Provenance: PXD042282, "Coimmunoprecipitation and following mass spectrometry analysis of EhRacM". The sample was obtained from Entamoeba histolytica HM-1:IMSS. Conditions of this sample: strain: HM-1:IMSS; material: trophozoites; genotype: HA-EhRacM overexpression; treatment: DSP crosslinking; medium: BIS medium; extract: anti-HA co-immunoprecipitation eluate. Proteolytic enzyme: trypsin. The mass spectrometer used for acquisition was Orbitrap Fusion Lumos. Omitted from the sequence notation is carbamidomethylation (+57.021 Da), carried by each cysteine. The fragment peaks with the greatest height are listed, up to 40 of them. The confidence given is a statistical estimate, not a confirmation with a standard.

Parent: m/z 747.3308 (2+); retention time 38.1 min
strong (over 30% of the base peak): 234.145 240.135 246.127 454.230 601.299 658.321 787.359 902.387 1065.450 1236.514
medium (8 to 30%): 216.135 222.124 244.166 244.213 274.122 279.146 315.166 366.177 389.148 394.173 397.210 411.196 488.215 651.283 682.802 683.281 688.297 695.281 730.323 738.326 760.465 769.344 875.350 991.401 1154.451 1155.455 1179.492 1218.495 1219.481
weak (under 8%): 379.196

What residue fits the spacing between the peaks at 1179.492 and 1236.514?
Between the peaks lies a gap of 57.022, matching glycine (G), for which the residue mass is 57.021.

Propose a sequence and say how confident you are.
EKGNYDEGFGYSK
Estimated confidence: very strong, 99%

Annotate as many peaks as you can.
234.15 = y2+ +SK, 397.21 = y3+ +Y, 454.23 = y4+ +G, 601.30 = y5+ +F, 658.32 = y6+ +G, 787.36 = y7+ +E, 902.39 = y8+ +D, 1065.45 = y9+ +Y, 1179.49 = y10+ +N, 1236.51 = y11+ +G, 682.80 = y12++ +K, 315.17 = b3+ +EKG, 216.14 = y2-H2O+, 379.20 = y3-H2O+, 769.34 = y7-H2O+, 1218.50 = y11-H2O+, 1219.48 = y11-NH3+, 240.14 = b2-H2O+, 411.20 = b4-H2O+, 875.35 = b8-H2O+, 738.33 = parent-H2O++

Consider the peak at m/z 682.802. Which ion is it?
At m/z 682.802: y12++, corresponding to the last 12 residues (KGNYDEGFGYSK), charge 2+.

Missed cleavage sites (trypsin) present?
Yes; the enzyme missed 1, after K2.